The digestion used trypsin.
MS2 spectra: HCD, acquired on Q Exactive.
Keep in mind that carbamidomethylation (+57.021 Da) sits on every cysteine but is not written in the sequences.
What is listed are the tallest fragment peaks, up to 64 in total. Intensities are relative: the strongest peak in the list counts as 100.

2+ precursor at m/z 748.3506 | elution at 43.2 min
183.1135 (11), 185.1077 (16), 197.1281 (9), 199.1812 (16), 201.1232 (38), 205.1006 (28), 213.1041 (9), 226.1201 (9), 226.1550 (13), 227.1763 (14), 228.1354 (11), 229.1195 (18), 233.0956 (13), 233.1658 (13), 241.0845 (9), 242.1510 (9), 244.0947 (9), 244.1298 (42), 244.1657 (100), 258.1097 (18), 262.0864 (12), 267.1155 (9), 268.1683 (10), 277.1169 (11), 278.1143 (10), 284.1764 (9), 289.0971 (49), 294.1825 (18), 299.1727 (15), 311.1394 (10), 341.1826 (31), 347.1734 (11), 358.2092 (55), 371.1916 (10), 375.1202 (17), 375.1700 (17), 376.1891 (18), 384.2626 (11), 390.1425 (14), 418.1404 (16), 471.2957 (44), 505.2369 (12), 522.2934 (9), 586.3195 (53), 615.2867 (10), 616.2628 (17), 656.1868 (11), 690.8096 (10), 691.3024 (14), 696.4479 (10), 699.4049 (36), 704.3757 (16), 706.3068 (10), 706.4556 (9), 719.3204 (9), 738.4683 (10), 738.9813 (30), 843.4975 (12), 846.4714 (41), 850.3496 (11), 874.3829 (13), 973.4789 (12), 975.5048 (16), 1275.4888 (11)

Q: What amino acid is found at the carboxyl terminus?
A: The residue is lysine (K).

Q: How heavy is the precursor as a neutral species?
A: Computed: 1494.687 Da. Method: (m/z − 1.00728) × 2.

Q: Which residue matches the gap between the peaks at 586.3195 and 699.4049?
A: The residue mass of leucine or isoleucine (L/I) is 113.0841, which matches the gap of 113.0854.

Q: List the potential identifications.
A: MTCQEFIDLNPK, probability 0.99

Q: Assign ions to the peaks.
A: 244.1657 (y2), 358.2092 (y3), 586.3195 (y5), 471.2957 (y4), 846.4714 (y7), 699.4049 (y6), 341.1826 (y3-NH3), 205.1006 (a2), 376.1891 (internal-FID), 375.1202 (b3-H2O), 418.1404 (internal-CQE), 390.1425 (internal-TCQ), 233.0956 (b2), 226.1550 (y2-H2O)

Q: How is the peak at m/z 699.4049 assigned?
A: At m/z 699.4049 the ion is y6, which denotes the last 6 residues (IDLNPK), charge 1+.